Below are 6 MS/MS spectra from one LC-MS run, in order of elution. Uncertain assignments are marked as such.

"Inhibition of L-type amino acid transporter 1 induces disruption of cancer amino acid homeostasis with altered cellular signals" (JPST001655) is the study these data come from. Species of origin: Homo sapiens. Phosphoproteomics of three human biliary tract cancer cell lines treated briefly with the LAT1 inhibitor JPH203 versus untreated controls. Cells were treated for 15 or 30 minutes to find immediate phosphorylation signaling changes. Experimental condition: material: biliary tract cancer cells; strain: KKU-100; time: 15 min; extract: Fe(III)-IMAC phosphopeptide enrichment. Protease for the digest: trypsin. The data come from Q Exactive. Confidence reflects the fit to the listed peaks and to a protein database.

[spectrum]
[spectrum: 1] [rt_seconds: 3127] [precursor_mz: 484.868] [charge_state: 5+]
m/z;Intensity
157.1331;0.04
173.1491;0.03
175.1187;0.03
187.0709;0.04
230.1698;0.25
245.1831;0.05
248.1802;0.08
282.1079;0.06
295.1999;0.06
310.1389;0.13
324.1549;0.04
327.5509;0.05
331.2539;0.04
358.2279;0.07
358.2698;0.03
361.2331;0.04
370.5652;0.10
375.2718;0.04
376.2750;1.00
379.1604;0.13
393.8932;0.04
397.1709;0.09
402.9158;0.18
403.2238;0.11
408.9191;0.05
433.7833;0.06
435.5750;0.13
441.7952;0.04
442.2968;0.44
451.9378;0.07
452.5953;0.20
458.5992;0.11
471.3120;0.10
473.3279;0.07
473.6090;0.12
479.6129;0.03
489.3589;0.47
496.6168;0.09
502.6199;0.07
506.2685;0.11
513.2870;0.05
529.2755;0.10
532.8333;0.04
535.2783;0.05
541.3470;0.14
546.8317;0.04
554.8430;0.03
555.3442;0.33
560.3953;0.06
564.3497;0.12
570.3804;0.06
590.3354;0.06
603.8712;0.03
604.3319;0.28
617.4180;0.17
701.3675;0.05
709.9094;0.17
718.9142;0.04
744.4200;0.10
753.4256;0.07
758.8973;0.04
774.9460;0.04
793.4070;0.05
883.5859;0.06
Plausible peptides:
* [TMT6plex]-RK[TMT6plex]AS[Phospho]PEPPDSAEGALK[TMT6plex] (0.99)
Peak assignments: y1 at 376.2750; y2 at 489.3589; y2++ at 245.1831; y3 at 560.3953; y4 at 617.4180; b6++ at 604.3319; b6+++ at 403.2238; b7+++ at 435.5750; b9++ at 758.8973; b9+++ at 506.2685; b10+++ at 535.2783; b4-H3PO4 at 883.5859; b4-H3PO4++ at 442.2968; b6-H3PO4++ at 555.3442; b7-H3PO4++ at 603.8712; b9-H3PO4++ at 709.9094; b10-H3PO4++ at 753.4256; b10-H2O++ at 793.4070; int. EG at 187.0709; int. PPD at 310.1389; int. PEP at 324.1549; int. PPDS at 397.1709; intact tag at 230.1698

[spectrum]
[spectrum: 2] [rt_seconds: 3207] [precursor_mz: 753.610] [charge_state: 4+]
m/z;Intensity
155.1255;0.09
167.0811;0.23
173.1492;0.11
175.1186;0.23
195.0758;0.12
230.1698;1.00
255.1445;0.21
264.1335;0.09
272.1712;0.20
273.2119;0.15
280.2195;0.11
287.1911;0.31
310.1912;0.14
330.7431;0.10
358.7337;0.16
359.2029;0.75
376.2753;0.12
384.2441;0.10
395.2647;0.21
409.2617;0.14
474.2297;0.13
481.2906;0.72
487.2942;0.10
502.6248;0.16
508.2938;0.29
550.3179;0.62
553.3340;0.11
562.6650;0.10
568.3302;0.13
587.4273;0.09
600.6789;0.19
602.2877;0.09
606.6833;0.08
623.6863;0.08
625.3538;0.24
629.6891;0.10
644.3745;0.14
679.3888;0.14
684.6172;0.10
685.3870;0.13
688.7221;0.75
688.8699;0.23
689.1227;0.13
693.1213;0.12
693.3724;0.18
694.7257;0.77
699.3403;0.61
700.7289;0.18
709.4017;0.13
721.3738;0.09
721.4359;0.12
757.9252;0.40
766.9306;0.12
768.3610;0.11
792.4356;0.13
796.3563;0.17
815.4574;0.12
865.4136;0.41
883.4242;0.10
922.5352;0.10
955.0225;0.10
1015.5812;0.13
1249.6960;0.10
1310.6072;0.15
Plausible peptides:
* [TMT6plex]-K[TMT6plex]TEM[Oxidation]DK[TMT6plex]S[Phospho]PFNSPS[Phospho]PQDSPR (0.50)
* [TMT6plex]-K[TMT6plex]TEM[Oxidation]DK[TMT6plex]S[Phospho]PFNS[Phospho]PSPQDSPR (0.35)
* [TMT6plex]-K[TMT6plex]TEM[Oxidation]DK[TMT6plex]SPFNS[Phospho]PS[Phospho]PQDSPR (0.05)
Peak assignments (first sequence): y1 at 175.1186; y2 at 272.1712; y3 at 359.2029; y4 at 474.2297; y5 at 602.2877; y6 at 699.3403; b1 at 587.4273; b3++ at 409.2617; y2-NH3 at 255.1445; y7-H3PO4 at 768.3610; y8-H3PO4 at 865.4136; y12-H3PO4 at 1310.6072; b5-CH4SO at 1015.5812; intact tag at 230.1698

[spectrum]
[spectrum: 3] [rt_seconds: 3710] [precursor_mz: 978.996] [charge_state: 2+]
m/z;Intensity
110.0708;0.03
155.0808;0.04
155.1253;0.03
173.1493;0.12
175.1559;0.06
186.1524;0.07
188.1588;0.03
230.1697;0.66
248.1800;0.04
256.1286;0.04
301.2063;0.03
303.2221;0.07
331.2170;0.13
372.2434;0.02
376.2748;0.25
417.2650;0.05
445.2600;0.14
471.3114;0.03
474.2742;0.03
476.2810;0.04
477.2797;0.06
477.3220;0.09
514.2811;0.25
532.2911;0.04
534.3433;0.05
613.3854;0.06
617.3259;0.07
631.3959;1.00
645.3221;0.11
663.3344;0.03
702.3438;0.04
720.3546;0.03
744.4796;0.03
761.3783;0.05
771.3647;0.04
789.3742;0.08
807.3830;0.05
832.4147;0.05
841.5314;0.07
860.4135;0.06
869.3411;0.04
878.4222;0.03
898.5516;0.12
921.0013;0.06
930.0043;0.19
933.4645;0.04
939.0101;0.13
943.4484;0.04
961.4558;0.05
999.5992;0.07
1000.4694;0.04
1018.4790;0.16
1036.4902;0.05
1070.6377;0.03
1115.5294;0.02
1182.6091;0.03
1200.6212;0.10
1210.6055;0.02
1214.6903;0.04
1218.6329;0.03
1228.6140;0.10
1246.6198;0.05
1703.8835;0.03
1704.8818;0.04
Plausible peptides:
* [TMT6plex]-TNSMGS[Phospho]ATGPLPGTK[TMT6plex] (0.55)
* [TMT6plex]-TNS[Phospho]MGSATGPLPGTK[TMT6plex] (0.35)
* [TMT6plex]-TNSMGSAT[Phospho]GPLPGTK[TMT6plex] (0.05)
Peak assignments (first sequence): y1 at 376.2748; y2 at 477.3220; y3 at 534.3433; y4 at 631.3959; y5 at 744.4796; y6 at 841.5314; y7 at 898.5516; y8 at 999.5992; y9 at 1070.6377; b1 at 331.2170; b2 at 445.2600; b3 at 532.2911; b4 at 663.3344; b5 at 720.3546; y4-H2O at 613.3854; b3-H2O at 514.2811; b4-H2O at 645.3221; b5-H2O at 702.3438; b6-H3PO4 at 789.3742; b6-H2O at 869.3411; b7-H3PO4 at 860.4135; b8-H3PO4 at 961.4558; b9-H3PO4 at 1018.4790; b10-H3PO4 at 1115.5294; b11-H3PO4 at 1228.6140; a1 at 303.2221; a2 at 417.2650; precursor-H3PO4++ at 930.0043; int. GP at 155.0808; int. TGP at 256.1286; intact tag at 230.1697

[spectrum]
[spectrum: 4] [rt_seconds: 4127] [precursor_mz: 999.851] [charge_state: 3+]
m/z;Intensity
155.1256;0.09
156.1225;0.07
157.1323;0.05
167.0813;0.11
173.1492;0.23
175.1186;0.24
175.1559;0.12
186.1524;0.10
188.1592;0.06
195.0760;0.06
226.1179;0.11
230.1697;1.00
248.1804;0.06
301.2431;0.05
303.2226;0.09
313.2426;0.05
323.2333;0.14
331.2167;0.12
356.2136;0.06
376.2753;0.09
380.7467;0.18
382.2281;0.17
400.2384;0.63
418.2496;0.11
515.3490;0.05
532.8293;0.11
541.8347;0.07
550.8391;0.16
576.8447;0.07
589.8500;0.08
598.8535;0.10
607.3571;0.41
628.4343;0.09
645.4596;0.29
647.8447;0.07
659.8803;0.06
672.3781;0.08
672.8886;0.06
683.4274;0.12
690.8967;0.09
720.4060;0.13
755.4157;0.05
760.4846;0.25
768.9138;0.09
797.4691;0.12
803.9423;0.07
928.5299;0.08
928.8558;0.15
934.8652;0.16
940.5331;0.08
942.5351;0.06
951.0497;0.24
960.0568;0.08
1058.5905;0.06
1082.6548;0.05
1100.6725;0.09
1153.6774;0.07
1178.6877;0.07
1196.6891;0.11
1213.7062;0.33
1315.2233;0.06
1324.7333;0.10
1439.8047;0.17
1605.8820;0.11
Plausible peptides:
* [TMT6plex]-TS[Phospho]PLK[TMT6plex]DNPS[Phospho]PEPQLDDIK[TMT6plex]R (0.99)
Peak assignments: y1 at 175.1186; y3 at 645.4596; y3++ at 323.2333; y4 at 760.4846; y4++ at 380.7467; y8 at 1213.7062; y8++ at 607.3571; y10 at 1439.8047; y10++ at 720.4060; b1 at 331.2167; b7++ at 647.8447; y2-NH3 at 515.3490; y3-NH3 at 628.4343; y9-H2O at 1324.7333; y12-H3PO4 at 1605.8820; b2-H3PO4 at 400.2384; b6-H3PO4 at 1082.6548; b6-H3PO4++ at 541.8347; b7-H3PO4++ at 598.8535; a1 at 303.2226; int. PQ at 226.1179; int. PLK[TMT6plex]D at 683.4274; int. PLK[TMT6plex]DN at 797.4691; intact tag at 230.1697

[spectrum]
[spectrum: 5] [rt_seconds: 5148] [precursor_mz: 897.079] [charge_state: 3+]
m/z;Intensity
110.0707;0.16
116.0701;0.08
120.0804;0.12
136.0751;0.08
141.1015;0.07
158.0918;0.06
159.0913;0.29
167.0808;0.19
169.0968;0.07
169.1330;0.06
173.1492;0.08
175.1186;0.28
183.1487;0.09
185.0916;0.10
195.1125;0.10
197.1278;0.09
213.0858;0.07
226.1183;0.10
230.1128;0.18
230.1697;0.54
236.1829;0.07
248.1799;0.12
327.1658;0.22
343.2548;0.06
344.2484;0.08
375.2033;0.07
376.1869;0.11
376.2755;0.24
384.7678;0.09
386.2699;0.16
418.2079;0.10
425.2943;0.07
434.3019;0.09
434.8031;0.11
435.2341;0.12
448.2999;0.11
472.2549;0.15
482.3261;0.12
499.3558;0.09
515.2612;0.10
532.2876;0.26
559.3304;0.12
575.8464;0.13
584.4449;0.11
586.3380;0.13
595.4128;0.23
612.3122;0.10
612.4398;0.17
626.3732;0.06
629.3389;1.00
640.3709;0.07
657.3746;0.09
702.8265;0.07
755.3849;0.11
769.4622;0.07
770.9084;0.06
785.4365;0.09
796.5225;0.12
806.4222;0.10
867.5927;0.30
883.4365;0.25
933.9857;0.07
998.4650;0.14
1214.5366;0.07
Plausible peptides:
* [TMT6plex]-RLLPSVWS[Phospho]ESEDGAGS[Phospho]PPPYR (0.99)
Peak assignments: y1 at 175.1186; y3 at 435.2341; y4 at 532.2876; y5 at 629.3389; b1 at 386.2699; b2 at 499.3558; b3 at 612.4398; b5 at 796.5225; b6++ at 448.2999; y1-NH3 at 158.0918; y3-NH3 at 418.2079; y4-NH3 at 515.2612; y5-NH3 at 612.3122; y7-H3PO4 at 755.3849; y10-H3PO4 at 998.4650; y12-H3PO4 at 1214.5366; b2-NH3 at 482.3261; b3-NH3 at 595.4128; b8-H3PO4++ at 575.8464; b9-H3PO4++ at 640.3709; a3 at 584.4449; int. PS-H2O at 167.0808; int. PS at 185.0916; int. PP at 195.1125; immonium Y at 136.0751; immonium W at 159.0913; intact tag at 230.1697

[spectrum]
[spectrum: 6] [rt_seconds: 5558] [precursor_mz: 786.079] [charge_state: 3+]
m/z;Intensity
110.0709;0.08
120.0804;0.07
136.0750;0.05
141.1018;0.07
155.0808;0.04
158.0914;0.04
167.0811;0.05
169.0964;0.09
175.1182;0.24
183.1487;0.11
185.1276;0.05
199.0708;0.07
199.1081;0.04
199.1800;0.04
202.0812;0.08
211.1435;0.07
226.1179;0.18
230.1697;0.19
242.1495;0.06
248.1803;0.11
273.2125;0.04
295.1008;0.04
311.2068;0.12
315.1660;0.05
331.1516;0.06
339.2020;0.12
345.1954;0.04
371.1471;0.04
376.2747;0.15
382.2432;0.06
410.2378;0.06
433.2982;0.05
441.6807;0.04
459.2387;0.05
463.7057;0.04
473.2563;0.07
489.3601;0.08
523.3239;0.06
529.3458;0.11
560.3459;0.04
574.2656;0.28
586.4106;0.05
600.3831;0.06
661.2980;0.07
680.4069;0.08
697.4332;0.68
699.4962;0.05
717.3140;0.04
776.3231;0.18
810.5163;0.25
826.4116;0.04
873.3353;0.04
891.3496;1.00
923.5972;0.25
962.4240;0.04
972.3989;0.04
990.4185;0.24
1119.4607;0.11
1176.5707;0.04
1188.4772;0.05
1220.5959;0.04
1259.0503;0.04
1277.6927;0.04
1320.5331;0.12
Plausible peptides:
* [TMT6plex]-DNDSDDVESNLLLPAGIALR (0.99)
Peak assignments: y1 at 175.1182; y5 at 529.3458; y6 at 600.3831; y7 at 697.4332; y8 at 810.5163; y9 at 923.5972; b1 at 345.1954; b2 at 459.2387; b3 at 574.2656; b4 at 661.2980; b5 at 776.3231; b6 at 891.3496; b7 at 990.4185; b8 at 1119.4607; b10 at 1320.5331; y1-NH3 at 158.0914; y7-NH3 at 680.4069; b6-H2O at 873.3353; b7-H2O at 972.3989; b9-H2O at 1188.4772; a7 at 962.4240; int. PA-CO at 141.1018; int. PA at 169.0964; int. LP-CO at 183.1487; int. IA at 185.1276; int. SN at 202.0812; int. LP at 211.1435; int. PAG at 226.1179; int. AGI at 242.1495; int. SNL at 315.1660; int. LPAG at 339.2020; int. PAGIA at 410.2378; int. PAGIAL at 523.3239; intact tag at 230.1697